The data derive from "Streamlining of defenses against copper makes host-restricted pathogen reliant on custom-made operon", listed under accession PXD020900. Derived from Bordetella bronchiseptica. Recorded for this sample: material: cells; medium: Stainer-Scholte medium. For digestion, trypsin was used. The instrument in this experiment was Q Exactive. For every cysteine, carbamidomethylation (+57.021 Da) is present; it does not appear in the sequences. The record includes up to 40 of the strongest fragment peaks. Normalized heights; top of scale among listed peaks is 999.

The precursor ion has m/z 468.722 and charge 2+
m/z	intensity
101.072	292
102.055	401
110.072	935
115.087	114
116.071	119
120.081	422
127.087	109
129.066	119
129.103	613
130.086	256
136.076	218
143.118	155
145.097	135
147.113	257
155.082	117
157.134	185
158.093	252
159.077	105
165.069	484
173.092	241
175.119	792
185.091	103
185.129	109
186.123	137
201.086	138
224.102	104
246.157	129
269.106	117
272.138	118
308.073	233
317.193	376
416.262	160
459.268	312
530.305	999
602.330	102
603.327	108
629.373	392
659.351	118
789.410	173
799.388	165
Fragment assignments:
* 158.09 = y(1)-NH3
* 175.12 = y(1)
* 272.14 = y(2)-NH3
* 308.07 = b(2)
* 459.27 = y(4)
* 530.31 = y(5)
* 629.37 = y(6)
* 789.41 = y(7)
Proposed peptides:
1. M[Oxidation]CVAGLNR, secure, 99%
Modified residues: oxidation on M1 | Calculated mass: 935.4317 Da | Bond coverage: 5 of 7 | Protein: Aromatic-amino-acid transaminase TyrB (tyrB, A0ABR4RGW2) | Position in protein: 375-382 | Species: Bordetella bronchiseptica | Precursor neutral mass: 935.429 Da | Residues whose order the peaks leave open: G5-N7